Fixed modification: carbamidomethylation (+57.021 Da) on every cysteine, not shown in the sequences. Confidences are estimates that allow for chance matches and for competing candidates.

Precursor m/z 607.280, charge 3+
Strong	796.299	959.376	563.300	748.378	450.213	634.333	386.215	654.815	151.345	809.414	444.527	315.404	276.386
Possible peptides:
* DIHDEEGYLNALGM(+15.99)AR: good
Intensity explained: 52% | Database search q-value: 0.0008 | Protein: Flotillin-1 (BV898_12975, A0A1W0WC05) | Location: 157-172 | Species: Hypsibius exemplaris | Precursor neutral mass: 1818.818 Da
Peak assignments: y4-CH4SO = 386.22; y4 = 450.21; y5 = 563.30; y6 = 634.33; y7 = 748.38; b8 = 959.38

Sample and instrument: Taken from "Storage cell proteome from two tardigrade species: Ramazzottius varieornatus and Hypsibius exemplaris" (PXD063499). Organisms in this study: Ramazzottius varieornatus and Hypsibius exemplaris. Recorded for this sample: material: storage cells; treatment: starved 48 h. Enzyme: trypsin. Run on Orbitrap Exploris 480, fragmented with HCD.